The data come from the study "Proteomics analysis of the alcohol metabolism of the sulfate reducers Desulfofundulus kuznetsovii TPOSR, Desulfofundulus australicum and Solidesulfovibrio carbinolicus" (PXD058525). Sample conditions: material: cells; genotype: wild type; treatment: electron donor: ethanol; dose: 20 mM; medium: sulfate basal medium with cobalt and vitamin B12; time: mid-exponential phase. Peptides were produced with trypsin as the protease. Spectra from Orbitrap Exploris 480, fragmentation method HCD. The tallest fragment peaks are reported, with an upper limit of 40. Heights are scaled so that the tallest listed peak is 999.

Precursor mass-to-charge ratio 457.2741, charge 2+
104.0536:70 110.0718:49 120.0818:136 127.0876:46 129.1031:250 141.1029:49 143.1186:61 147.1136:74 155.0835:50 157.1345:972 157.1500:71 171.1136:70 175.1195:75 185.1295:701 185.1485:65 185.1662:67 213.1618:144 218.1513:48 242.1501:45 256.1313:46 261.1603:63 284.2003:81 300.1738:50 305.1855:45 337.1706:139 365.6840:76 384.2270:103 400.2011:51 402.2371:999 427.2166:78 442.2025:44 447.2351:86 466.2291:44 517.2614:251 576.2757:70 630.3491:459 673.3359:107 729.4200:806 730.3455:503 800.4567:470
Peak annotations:
y1 +K: 147.11
y2 +A: 218.15
y3 +S: 305.19
y4 +P: 402.24
y5 +D: 517.26
y6 +L: 630.35
y7 +V: 729.42
y8 +A: 800.46
b2 +LA: 185.13
b3 +V: 284.20
y1-H2O: 129.10
y4-H2O: 384.23
a2: 157.13
int(AV-CO): 143.12
int(AV): 171.11
int(VL-CO): 185.17
int(VL): 213.16
int(PSA): 256.13
Sequences that fit:
* LAVLDPSAK (secure, 99%)
Modified residues: none
Error: +6.1 ppm
Intensity explained: 74%
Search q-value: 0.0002
Order not fixed by the main ion series: none